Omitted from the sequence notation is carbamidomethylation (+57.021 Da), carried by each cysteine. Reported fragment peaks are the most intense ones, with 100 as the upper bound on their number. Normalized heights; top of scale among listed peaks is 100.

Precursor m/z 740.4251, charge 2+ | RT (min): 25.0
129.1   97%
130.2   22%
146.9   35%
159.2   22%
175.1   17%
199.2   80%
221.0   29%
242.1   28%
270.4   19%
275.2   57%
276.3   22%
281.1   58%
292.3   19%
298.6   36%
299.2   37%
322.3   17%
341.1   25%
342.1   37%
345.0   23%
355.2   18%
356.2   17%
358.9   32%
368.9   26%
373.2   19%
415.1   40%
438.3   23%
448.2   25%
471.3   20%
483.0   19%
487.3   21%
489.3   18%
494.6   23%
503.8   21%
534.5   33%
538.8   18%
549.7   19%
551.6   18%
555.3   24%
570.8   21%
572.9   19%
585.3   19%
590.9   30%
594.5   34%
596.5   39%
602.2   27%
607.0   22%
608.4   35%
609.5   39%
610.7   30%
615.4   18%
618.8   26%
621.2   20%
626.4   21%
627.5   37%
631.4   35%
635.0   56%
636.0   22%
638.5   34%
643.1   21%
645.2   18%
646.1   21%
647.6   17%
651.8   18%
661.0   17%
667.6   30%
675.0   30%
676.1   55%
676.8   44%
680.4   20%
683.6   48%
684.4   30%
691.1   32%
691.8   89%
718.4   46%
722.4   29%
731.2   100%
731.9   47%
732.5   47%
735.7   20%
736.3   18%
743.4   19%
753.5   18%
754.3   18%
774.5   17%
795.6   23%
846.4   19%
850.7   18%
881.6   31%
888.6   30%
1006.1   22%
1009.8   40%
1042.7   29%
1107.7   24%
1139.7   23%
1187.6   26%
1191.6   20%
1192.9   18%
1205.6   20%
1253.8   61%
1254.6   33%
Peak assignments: 129.1 (y1-H2O) | 146.9 (y1) | 199.2 (a2) | 275.2 (y2) | 342.1 (b3) | 438.3 (y3) | 471.3 (b4) | 627.5 (y10++) | 731.2 (p-H2O++) | 753.5 (y6) | 881.6 (y7) | 1009.8 (y8) | 1042.7 (b9) | 1187.6 (b10-H2O) | 1205.6 (b10) | 1253.8 (y10) | 1254.6 (y10 M+1)
Candidate sequences:
#1 LLDEKQTTIYKK 99%
PTMs: none
Molecular formula: C67H114N16O21
Explained intensity: 25%
Bonds covered: 8 of 11
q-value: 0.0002
From protein: ERBB-3 BINDING PROTEIN 1 (EBP1, Q96327)
Organism: Arabidopsis thaliana
Observed mass: 1478.836 Da
Order not shown by the fragments: T7-I9

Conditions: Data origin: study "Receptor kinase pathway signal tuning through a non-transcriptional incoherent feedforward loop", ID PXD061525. Material from Arabidopsis thaliana was analysed. The sample: treatment: mock; material: seedlings; time: 2 h treatment; extract: anti-GFP immunoprecipitate, MAKR5 gel band 60-100 kDa. Digest: trypsin. These spectra were measured on Orbitrap Fusion. Fragment masses are of low resolution, good to about 0.5 m/z.